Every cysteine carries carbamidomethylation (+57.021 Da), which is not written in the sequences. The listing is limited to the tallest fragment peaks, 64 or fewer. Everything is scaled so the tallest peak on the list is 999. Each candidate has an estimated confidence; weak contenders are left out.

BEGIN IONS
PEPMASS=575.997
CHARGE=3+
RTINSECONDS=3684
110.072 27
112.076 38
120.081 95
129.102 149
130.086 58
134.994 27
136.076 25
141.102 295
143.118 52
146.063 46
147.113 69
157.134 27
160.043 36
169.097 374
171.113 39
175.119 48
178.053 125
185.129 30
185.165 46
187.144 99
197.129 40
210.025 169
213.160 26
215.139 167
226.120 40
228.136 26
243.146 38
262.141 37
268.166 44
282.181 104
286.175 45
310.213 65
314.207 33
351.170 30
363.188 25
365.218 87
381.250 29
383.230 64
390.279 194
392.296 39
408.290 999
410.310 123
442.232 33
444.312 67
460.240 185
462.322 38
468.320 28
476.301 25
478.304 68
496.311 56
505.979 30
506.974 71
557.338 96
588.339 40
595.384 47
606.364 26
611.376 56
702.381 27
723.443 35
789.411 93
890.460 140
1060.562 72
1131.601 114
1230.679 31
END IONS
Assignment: PALTLVAGLTSNKPTDK
Reliability: 99%
Next best: n/a
Formula: C76H132N20O25
Calculated mass: 1724.9672 Da
Bond coverage: 15 of 16
Protein: Pyridoxal-dependent decarboxylase domain-containing protein 1 (PDXDC1, Q6P996)
Species: Homo sapiens
Observed mass: 1724.969 Da
Stretches of unproven order: P1-A2
Annotation:
- y1-H2O, 129.10
- y1-NH3, 130.09
- a2, 141.10
- y1, 147.11
- b2, 169.10
- internal VAG, 228.14
- y2, 262.14
- internal ALT-H2O, 268.17
- b3, 282.18
- internal ALT, 286.18
- internal TLV, 314.21
- y3, 363.19
- b4-H2O, 365.22
- b4, 383.23
- y4-H2O, 442.23
- y4, 460.24
- a5, 468.32
- b5-H2O, 478.30
- b5, 496.31
- y5, 588.34
- b6, 595.38
- y6, 702.38
- b8, 723.44
- y7, 789.41
- y8, 890.46
- y10, 1060.56
- y11, 1131.60
- y12, 1230.68

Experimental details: Species: Homo sapiens. Recorded for this sample: material: colon tissue; method: LC-MS/MS, Q Exactive HF. Precursor fragmentation: HCD.